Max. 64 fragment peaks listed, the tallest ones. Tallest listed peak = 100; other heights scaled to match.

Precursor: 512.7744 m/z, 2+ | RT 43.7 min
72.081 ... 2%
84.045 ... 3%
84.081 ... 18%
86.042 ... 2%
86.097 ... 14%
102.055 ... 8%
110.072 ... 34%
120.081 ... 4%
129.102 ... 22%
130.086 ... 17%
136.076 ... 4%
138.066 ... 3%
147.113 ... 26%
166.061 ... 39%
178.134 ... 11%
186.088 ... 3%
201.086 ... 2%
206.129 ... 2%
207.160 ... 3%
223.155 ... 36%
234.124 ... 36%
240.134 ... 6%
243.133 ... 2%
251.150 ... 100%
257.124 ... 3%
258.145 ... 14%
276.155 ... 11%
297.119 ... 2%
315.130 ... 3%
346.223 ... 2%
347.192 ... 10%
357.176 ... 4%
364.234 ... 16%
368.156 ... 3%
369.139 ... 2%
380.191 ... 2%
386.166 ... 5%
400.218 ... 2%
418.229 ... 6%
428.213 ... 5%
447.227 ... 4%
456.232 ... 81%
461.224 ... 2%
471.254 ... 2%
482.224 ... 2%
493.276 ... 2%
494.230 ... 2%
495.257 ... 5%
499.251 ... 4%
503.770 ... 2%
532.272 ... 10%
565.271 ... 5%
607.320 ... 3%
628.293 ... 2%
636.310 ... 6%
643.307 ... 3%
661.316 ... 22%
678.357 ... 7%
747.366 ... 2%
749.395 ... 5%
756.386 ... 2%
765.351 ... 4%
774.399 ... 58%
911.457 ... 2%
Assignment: LHLENAAEK
Est. probability: 99%
Modified residues: none
Elemental formula: C44H73N13O15
Matched intensity: 79%
Peptide ends: one end was not made by the enzyme
What each peak is:
147.113: y1
276.155: y2
347.192: y3
418.229: y4
532.272: y5
661.316: y6
774.399: y7
911.457: y8
456.232: y8^2
251.150: b2
364.234: b3
493.276: b4
607.320: b5
678.357: b6
749.395: b7
129.102: y1-H2O
130.086: y1-NH3
258.145: y2-H2O
400.218: y4-H2O
643.307: y6-H2O
756.386: y7-H2O
447.227: y8-H2O^2
346.223: b3-H2O
223.155: a2
503.770: p-H2O^2
186.088: internal NA
201.086: internal AE
243.133: internal LE
257.124: internal NAA
297.119: internal ENA-H2O
315.130: internal ENA
357.176: internal LEN
380.191: internal HLE
386.166: internal ENAA
428.213: internal LENA
84.045: imm. E-H2O
84.081: imm. K-NH3
86.097: imm. L/I
102.055: imm. E
110.072: imm. H

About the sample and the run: Sample species: Segatella baroniae B14. Digestion enzyme: trypsin. Note that the data were acquired on Q Exactive HF with HCD fragmentation.